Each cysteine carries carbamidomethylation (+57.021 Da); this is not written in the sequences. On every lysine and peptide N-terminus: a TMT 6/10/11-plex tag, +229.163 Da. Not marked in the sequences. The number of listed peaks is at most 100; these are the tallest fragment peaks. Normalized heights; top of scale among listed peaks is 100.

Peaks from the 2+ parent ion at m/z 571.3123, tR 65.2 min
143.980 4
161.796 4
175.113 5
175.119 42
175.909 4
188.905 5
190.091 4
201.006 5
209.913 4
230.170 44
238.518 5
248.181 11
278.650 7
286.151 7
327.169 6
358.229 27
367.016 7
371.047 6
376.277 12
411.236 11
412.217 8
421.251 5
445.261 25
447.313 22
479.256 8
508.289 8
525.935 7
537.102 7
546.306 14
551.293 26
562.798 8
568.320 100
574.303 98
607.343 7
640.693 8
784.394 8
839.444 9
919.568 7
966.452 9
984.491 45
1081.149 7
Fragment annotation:
- 568.320: y5
- 574.303: b3
- 230.170: intact tag
- 175.119: y1
- 358.229: b1
- 551.293: y5-NH3
- 445.261: b2
- 546.306: a3
- 839.444: b6
- 784.394: y7
- 562.798: prec-NH3 2+
- 286.151: y2-NH3
First choice: QSEPPAQR - strong, 90%
Modified residues: only the fixed ones
Elemental formula: C45[13C]4H81N14[15N]O16
Theoretical neutral mass: 1140.6090 Da
Mass error: +0.9 ppm
Cleavages seen: 5 of 7
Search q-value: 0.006
Species: Homo sapiens
Measured neutral mass: 1140.610 Da

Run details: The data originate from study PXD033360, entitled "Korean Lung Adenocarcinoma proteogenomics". This one is from Homo sapiens. Cryo-pulverized tissue lysed in 8 M urea, reduced, alkylated, LysC/trypsin digested, TMT 10-plex labelled, high-pH reversed-phase fractionated (24 fractions), nanoLC C18 50 cm, 180 min gradient, Q Exactive DDA HCD. Conditions of this sample: material: lung tissue; clinical group: never-smoker lung adenocarcinoma without EGFR or ALK alteration; extract: tryptic peptides, high-pH reversed-phase fraction, global proteome; fraction: 8. The protease here was trypsin. MS instrument: Q Exactive | fragmentation: HCD.